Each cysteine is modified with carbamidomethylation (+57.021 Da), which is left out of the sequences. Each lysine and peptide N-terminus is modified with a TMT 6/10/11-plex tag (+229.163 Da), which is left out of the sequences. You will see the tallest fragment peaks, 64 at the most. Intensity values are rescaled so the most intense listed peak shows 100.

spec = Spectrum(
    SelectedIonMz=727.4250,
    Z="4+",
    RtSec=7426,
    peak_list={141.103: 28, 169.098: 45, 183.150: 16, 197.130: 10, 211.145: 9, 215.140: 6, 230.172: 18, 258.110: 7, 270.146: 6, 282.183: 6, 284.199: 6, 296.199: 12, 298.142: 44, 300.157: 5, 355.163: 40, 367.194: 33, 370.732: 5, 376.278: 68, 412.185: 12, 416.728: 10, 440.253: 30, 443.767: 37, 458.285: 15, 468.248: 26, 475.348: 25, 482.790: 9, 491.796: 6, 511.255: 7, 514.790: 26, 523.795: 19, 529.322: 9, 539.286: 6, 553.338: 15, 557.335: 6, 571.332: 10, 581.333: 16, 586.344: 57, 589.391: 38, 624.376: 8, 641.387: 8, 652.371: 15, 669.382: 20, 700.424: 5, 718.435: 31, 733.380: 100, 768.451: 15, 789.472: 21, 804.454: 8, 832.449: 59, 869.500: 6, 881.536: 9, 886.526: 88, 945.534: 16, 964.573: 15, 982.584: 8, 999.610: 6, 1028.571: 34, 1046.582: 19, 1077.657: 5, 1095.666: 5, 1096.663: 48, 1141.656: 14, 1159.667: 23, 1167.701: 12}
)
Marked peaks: 376.278: y1 +K | 475.348: y2 +V | 589.391: y3 +N | 718.435: y4 +E | 789.472: y5 +A | 886.526: y6 +P | 443.767: y6²⁺ | 999.610: y7 +L | 1096.663: y8 +P | 1167.701: y9 +A | 458.285: b2 +LD | 529.322: b3 +A | 586.344: b4 +G | 733.380: b5 +M(+15.99) | 832.449: b6 +V | 945.534: b7 +L | 1046.582: b8 +T | 1159.667: b9 +L | 700.424: y4-H2O | 869.500: y6-NH3 | 982.584: y7-NH3 | 491.796: y7-NH3²⁺ | 669.382: b5-CH4SO | 768.451: b6-CH4SO | 881.536: b7-CH4SO | 1028.571: b8-H2O | 1095.666: b9-CH4SO | 1141.656: b9-H2O | 804.454: a6 | 141.103: PA-CO internal | 169.098: PA internal | 183.150: LP-CO internal | 197.130: LT-H2O internal | 211.145: LP internal | 215.140: LT internal | 258.110: AEG internal | 282.183: LPA internal | 284.199: GLL internal | 298.142: PAE internal | 300.157: EGL internal | 355.163: PAEG internal | 412.185: PAEN internal | 468.248: PAEGL internal | 511.255: PAENV internal | 581.333: PAEGLL internal | 230.172: cleaved tag
Interpretation: LDAGM(+15.99)VLTLPAEGLLAPLPAENVK
Confidence in the match: almost certain
Other candidates: none
Modified residues: oxidation on M5 | Formula: C126[13C]8H226N28[15N]2O38S | Monoisotopic mass: 2905.6604 Da | Matched intensity: 82% | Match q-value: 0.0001 | Taxon: Desulfitobacterium hafniense | Measured neutral mass: 2905.671 Da | Residues the ladder does not order: L1-D2, P10-L15

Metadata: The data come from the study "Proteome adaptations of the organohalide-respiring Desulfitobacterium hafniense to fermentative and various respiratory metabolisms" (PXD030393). Sampled organism(s): Desulfitobacterium hafniense DCB-2. Conditions of this sample: strain: DCB-2; material: cells; extract: OFF-Gel peptide fraction; fraction: 01. Protease: trypsin. Peptides were fragmented with HCD and the spectra were recorded on Orbitrap Fusion Lumos.